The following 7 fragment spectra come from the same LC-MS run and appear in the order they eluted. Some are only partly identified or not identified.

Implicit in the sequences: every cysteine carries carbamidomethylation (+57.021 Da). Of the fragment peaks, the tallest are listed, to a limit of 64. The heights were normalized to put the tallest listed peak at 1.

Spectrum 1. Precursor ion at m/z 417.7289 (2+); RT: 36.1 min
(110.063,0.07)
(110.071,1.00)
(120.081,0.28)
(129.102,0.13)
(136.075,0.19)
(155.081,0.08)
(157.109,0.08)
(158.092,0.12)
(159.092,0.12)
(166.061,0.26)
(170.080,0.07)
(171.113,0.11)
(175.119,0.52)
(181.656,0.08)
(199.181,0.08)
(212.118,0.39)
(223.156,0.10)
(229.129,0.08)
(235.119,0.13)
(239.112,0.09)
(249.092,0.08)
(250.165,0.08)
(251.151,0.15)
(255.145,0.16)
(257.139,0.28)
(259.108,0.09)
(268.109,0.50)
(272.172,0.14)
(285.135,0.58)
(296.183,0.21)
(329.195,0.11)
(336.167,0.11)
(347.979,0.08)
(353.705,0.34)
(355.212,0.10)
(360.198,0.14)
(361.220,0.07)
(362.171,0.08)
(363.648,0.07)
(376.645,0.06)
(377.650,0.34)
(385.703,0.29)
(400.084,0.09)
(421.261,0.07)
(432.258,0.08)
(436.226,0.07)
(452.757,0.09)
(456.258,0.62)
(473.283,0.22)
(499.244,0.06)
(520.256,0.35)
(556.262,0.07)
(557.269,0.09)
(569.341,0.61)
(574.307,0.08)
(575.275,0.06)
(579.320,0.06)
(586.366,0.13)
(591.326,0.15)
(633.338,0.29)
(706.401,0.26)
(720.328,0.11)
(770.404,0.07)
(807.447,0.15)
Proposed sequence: M[Oxidation]TILANR, probability 70%; M[Oxidation]TLQAVR, probability 15%; M[Oxidation]TLQGIR, probability 10%
More than one sequence is compatible with the scan.
Peaks accounted for (top candidate): 456.26 -> y4-NH3 | 569.34 -> y5-NH3 | 175.12 -> y1 | 473.28 -> y4 | 360.20 -> y3 | 586.37 -> y5 | 158.09 -> y1-NH3 | 157.11 -> y1-H2O | 249.09 -> b2 | 362.17 -> b3

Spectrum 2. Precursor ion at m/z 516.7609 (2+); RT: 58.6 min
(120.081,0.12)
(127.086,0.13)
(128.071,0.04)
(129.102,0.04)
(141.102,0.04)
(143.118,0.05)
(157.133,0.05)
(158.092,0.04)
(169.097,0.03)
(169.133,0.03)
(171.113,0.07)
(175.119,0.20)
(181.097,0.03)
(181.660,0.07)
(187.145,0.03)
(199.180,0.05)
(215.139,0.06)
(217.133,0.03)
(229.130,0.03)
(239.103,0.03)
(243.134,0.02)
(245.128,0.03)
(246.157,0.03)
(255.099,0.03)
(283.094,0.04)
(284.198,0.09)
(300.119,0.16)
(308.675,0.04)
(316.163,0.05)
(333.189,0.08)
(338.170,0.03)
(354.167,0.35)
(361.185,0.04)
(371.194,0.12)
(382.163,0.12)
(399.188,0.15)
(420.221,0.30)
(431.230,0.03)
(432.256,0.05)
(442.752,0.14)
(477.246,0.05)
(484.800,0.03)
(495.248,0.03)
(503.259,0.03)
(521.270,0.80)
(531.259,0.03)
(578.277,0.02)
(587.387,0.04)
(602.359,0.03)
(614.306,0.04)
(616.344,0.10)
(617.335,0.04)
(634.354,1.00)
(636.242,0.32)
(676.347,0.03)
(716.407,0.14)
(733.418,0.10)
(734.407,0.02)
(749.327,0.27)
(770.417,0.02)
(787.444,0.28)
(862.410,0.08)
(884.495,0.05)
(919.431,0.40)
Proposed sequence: IGLIDCGER, probability 99%
Explained intensity: 22%
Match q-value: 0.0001
Peaks accounted for: 919.43 -> y8 | 636.24 -> y5 | 749.33 -> y6 | 175.12 -> y1 | 284.20 -> b3 | 862.41 -> y7 | 171.11 -> b2 | 143.12 -> a2 | 158.09 -> y1-NH3 | 361.19 -> y3
Probable co-eluting peptide: FPANTNLVR (2+, m/z 516.29): 245.13 -> b2 | 531.26 -> b5 | 602.36 -> y5 | 716.41 -> y6 | 787.44 -> y7 | 884.50 -> y8

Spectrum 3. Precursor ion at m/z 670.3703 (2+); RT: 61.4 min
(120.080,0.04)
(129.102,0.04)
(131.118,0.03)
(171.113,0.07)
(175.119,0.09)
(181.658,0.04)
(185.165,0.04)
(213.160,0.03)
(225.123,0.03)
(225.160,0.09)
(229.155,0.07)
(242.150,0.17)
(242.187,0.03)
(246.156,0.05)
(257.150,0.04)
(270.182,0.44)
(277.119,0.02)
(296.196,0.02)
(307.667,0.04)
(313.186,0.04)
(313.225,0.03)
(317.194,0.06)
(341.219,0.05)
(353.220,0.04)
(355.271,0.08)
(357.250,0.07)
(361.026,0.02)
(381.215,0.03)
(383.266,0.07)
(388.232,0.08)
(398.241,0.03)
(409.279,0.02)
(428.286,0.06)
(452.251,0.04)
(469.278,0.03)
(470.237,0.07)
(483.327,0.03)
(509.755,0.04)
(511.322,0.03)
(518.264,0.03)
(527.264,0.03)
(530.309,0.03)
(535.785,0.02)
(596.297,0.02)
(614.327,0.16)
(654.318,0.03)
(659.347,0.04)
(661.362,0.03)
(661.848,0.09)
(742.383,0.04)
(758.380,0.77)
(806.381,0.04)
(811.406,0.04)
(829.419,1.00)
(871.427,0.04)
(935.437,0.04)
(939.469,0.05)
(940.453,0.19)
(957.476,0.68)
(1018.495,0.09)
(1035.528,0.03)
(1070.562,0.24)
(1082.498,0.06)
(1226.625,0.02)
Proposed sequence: LGVLQASGPEAAAR, probability 99%
Explained intensity: 77%
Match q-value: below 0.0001
Peaks accounted for: 829.42 -> y9 | 758.38 -> y8 | 957.48 -> y10 | 270.18 -> b3 | 1070.56 -> y11 | 940.45 -> y10-NH3 | 242.15 -> internal LQ | 614.33 -> y6 | 175.12 -> y1 | 355.27 -> a4 | 388.23 -> y4 | 470.24 -> y10-H2O++ | 383.27 -> b4 | 171.11 -> b2 | 317.19 -> y3 | 341.22 -> internal VLQ | 939.47 -> y10-H2O | 246.16 -> y2 | 185.17 -> internal VL-CO | 313.19 -> internal LQA | 811.41 -> y9-H2O | 511.32 -> b5 | 213.16 -> internal VL | 398.24 -> internal GVLQ | 242.19 -> a3 | 661.36 -> precursor-H2O++ | 654.32 -> y7-NH3 | 483.33 -> a5 | 535.79 -> y11++

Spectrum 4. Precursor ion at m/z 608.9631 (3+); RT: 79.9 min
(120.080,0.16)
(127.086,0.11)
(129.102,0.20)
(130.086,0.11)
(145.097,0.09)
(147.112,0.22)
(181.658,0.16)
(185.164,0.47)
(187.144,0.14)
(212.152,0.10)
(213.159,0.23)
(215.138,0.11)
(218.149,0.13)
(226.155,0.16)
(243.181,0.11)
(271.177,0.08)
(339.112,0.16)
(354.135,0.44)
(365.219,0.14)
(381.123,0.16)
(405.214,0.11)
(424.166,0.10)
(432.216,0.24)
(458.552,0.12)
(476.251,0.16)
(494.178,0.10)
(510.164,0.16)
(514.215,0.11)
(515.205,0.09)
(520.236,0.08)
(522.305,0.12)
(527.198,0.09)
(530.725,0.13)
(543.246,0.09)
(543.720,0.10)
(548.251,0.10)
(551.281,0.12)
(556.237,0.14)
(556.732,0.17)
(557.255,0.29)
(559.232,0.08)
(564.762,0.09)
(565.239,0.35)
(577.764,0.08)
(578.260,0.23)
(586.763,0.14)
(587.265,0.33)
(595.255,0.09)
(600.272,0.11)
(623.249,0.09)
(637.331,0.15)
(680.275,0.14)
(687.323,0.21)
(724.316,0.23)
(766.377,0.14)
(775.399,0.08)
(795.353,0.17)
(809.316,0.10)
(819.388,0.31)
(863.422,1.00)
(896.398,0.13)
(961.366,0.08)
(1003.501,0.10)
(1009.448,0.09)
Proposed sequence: TAAEFASQGVPEDLAYR, probability 90%
Explained intensity: 19%
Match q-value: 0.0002
Peaks accounted for: 863.42 -> y7 | 432.22 -> y7++ | 120.08 -> imm. F | 637.33 -> y5 | 766.38 -> y6 | 522.31 -> y4 | 145.10 -> a2 | 520.24 -> b5

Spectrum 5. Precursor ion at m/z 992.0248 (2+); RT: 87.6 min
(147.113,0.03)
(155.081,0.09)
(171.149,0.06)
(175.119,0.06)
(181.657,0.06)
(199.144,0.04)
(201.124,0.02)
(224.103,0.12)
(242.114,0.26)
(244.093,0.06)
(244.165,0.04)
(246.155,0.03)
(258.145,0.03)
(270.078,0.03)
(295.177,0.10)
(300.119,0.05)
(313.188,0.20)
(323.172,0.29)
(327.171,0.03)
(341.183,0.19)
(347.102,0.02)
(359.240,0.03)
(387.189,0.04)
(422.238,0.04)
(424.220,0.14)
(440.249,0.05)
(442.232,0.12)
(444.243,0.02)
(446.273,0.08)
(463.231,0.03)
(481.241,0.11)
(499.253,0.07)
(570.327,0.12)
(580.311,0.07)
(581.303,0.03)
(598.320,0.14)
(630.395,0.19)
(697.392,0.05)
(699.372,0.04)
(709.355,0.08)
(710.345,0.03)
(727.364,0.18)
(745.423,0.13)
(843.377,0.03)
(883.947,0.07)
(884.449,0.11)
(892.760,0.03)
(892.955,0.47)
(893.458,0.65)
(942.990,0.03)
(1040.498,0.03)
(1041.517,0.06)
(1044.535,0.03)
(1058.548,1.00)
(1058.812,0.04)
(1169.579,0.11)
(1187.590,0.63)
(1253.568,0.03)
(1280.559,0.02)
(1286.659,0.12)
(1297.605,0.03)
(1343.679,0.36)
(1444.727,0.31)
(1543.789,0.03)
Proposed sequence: VVPGSVTGVEPTDDALSLAR, probability 99%
Explained intensity: 72%
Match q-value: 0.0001
Peaks accounted for: 1058.55 -> y10 | 893.46 -> y18++ M+1 | 1187.59 -> y11 | 892.96 -> y18++ | 1343.68 -> y13 | 1444.73 -> y14 | 242.11 -> internal PGS | 630.40 -> y6 | 341.18 -> internal VPGS | 745.42 -> y7 | 1286.66 -> y12 | 224.10 -> internal PGS-H2O | 442.23 -> internal PGSVT | 1169.58 -> y11-H2O | 884.45 -> y18-NH3++ | 155.08 -> internal PG | 446.27 -> y4 | 883.95 -> y18-H2O++ | 499.25 -> internal PGSVTG | 171.15 -> a2 | 175.12 -> y1 | 1041.52 -> y10-NH3 | 440.25 -> b5 | 697.39 -> b8 | 199.14 -> b2 | 422.24 -> b5-H2O | 387.19 -> internal TGVE | 246.16 -> y2 | 359.24 -> y3 | 1543.79 -> y15 | 258.15 -> internal VTG | 201.12 -> internal VT

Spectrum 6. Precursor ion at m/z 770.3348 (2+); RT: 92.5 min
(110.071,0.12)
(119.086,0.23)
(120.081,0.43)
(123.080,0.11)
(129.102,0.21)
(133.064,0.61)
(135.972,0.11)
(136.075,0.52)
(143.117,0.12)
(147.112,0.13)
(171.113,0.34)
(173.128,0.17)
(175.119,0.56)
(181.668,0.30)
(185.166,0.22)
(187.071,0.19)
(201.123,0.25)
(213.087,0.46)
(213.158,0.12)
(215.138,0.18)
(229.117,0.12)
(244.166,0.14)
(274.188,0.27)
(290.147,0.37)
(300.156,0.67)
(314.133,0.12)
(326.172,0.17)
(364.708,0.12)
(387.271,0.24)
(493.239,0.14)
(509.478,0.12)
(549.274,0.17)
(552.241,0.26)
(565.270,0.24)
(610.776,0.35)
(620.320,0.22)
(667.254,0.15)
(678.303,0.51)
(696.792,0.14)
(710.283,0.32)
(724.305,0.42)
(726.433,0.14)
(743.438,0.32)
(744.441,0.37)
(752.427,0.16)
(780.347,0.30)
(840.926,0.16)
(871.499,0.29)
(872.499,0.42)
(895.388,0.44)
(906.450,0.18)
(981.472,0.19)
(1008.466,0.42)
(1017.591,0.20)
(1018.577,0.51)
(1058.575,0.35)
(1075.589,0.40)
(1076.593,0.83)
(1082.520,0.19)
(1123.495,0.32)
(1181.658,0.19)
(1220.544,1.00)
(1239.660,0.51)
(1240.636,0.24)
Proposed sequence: TSMPDIDIDFDDR, probability 99%
Explained intensity: 25%
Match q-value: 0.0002
Peaks accounted for: 1220.54 -> y10 | 175.12 -> y1 | 895.39 -> y7 | 120.08 -> imm. F | 1008.47 -> y8 | 290.15 -> y2 | 610.78 -> y10++ | 1123.50 -> y9 | 780.35 -> y6 | 552.24 -> y4 | 326.17 -> internal PDI

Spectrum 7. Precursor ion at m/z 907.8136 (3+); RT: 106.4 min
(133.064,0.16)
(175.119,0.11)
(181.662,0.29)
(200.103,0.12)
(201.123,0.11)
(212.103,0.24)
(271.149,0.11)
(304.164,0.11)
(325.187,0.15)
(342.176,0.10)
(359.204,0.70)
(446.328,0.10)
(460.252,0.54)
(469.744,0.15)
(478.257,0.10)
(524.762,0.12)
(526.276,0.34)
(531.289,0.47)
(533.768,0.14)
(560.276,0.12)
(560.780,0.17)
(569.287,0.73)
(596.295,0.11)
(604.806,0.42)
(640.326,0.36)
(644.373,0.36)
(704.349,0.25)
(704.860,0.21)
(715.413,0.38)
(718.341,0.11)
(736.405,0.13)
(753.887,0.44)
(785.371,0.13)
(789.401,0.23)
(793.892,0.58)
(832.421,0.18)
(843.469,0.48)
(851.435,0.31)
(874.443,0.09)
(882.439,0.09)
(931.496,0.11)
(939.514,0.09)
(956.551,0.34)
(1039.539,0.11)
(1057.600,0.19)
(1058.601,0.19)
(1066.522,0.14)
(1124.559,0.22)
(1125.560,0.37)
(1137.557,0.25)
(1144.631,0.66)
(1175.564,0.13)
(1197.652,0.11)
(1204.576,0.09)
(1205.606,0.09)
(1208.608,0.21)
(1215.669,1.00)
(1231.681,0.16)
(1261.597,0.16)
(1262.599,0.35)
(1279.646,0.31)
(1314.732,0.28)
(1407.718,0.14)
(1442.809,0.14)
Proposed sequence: NRPSAPLDSQAAAQVASTLQALATPSR, probability 99%
Explained intensity: 75%
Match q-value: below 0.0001
Peaks accounted for: 1215.67 -> y12 | 569.29 -> b11++ | 359.20 -> y3 | 1144.63 -> y11 | 460.25 -> y4 | 843.47 -> y8 | 531.29 -> y5 | 753.89 -> b15++ | 604.81 -> b12++ | 715.41 -> y7 | 644.37 -> y6 | 640.33 -> b13++ | 1262.60 -> b13-NH3 | 956.55 -> y9 | 526.28 -> b5 | 1279.65 -> b13 | 851.44 -> b8 | 1314.73 -> y13 | 1137.56 -> b11 | 704.35 -> b14++ | 789.40 -> b16++ | 1208.61 -> b12 | 1058.60 -> y10 M+1 | 1057.60 -> y10 | 560.78 -> b11-NH3++ | 469.74 -> b9++ | 1066.52 -> b10 | 533.77 -> b10++ | 1442.81 -> y14 | 1407.72 -> b14 | 736.41 -> b7 | 200.10 -> internal QA | 560.28 -> b11-H2O++ | 524.76 -> b10-H2O++ | 271.15 -> b2 | 175.12 -> y1 | 1039.54 -> b21++ | 596.30 -> b12-NH3++ | 1197.65 -> y12-H2O | 342.18 -> y3-NH3 | 874.44 -> b18-H2O++ | 939.51 -> y9-NH3

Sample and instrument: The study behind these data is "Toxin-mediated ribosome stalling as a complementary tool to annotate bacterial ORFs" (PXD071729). Source species: Mycobacterium tuberculosis H37Rv. Cultures induced with anhydrotetracycline 36 h, labelled with azidohomoalanine 12 h; newly synthesized proteins captured on alkyne click-chemistry resin, on-column trypsin digestion; label-free LC-MS/MS on Orbitrap Eclipse. The peptides come from proteins digested with trypsin. Measurements were performed with Orbitrap Eclipse as the instrument.